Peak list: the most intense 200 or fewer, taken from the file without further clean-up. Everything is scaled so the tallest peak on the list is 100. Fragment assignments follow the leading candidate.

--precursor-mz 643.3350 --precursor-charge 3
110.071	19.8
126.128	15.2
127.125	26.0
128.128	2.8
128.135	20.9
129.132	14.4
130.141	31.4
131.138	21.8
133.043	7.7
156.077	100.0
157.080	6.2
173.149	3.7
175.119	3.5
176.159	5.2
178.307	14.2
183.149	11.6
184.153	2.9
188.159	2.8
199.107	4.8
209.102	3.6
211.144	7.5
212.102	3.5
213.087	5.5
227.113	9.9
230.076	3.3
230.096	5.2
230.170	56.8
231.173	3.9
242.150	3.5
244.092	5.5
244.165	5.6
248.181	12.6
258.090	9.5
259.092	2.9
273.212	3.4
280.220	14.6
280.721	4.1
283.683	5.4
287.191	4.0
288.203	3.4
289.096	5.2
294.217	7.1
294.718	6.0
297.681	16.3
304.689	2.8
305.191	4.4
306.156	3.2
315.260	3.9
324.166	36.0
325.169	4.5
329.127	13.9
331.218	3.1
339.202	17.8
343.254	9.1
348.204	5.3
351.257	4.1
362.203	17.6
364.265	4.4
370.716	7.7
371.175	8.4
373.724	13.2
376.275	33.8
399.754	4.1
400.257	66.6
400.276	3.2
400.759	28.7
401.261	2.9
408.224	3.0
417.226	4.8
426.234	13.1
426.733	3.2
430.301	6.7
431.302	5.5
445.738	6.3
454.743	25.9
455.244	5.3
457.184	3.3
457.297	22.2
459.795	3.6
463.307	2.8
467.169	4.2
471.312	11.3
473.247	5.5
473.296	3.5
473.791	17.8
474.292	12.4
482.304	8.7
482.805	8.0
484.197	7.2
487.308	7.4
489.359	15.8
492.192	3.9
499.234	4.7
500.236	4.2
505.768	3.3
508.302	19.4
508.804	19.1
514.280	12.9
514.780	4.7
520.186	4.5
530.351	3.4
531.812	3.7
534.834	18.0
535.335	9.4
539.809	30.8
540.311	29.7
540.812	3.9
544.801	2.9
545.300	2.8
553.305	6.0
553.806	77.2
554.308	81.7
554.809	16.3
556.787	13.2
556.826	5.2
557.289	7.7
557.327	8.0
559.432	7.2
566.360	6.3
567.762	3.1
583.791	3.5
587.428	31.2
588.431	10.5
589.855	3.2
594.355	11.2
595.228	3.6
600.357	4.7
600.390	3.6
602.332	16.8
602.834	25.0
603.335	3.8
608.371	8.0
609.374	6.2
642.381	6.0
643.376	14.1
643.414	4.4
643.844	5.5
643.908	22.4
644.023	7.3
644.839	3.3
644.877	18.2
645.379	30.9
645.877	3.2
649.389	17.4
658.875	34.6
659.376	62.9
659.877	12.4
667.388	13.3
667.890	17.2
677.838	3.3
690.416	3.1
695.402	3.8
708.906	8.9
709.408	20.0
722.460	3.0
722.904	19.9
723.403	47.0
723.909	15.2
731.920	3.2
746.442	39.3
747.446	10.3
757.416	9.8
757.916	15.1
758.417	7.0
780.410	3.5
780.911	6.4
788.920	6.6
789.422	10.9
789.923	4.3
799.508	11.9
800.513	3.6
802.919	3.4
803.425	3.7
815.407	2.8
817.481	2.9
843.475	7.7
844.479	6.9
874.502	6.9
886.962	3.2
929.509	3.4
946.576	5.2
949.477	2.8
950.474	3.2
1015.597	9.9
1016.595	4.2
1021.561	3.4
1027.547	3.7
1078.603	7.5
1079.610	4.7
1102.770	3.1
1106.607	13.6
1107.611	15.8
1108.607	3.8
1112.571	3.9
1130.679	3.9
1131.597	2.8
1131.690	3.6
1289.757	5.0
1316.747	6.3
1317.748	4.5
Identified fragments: 156.077 y1 +H, 227.113 y2 +A, 324.166 y3 +P, 484.197 y4 +C(cam), 587.428 b1 +(tmt)-K(tmt), 294.217 b1++, 799.508 b3 +PD, 400.257 b3++, 946.576 b4 +F, 473.791 b4++, 1106.607 b5 +C(cam), 553.806 b5++, 602.332 b6++ +P, 1316.747 b7 +L, 658.875 b7++, 722.904 b8++ +Q, 802.919 b9++ +C(cam), 886.962 b11++ +PA, 209.102 y2-H2O, 306.156 y3-H2O, 595.228 y5-NH3, 544.801 b5-H2O++, 559.432 a1, 329.127 internal-C(cam)PA, 339.202 internal-PLQ, 371.175 internal-C(cam)PL, 457.184 internal-QC(cam)PA, 499.234 internal-C(cam)PLQ, 520.186 internal-PDFC(cam), 110.071 Imm-H, 133.043 Imm-C(cam), 230.170 intact tag, 126.128 reporter, 127.125 reporter, 128.128 reporter, 128.135 reporter, 129.132 reporter, 130.141 reporter, 131.138 reporter, 157.080 y1 M+1, 231.173 intact tag M+1, 325.169 y3 M+1, 400.759 b3++ M+1, 401.261 b3++ M+2, 474.292 b4++ M+1, 545.300 b5-H2O++ M+1, 554.308 b5++ M+1, 554.809 b5++ M+2, 588.431 b1 M+1, 602.834 b6++ M+1, 603.335 b6++ M+2, 800.513 b3 M+1, 803.425 b9++ M+1, 1107.611 b5 M+1, 1108.607 b5 M+2, 1317.748 b7 M+1
Best candidate: (tmt)-K(tmt)PDFC(cam)PLQC(cam)PAH (high)
Calculated monoisotopic mass: 1926.9850 Da
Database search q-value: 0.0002
Cleavage: one end was not made by the enzyme

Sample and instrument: Organism(s): Mus musculus. Recorded for this sample: material: jejunal tissue. Digestion protease: trypsin. Instrument = Orbitrap Fusion Lumos; fragmentation = HCD.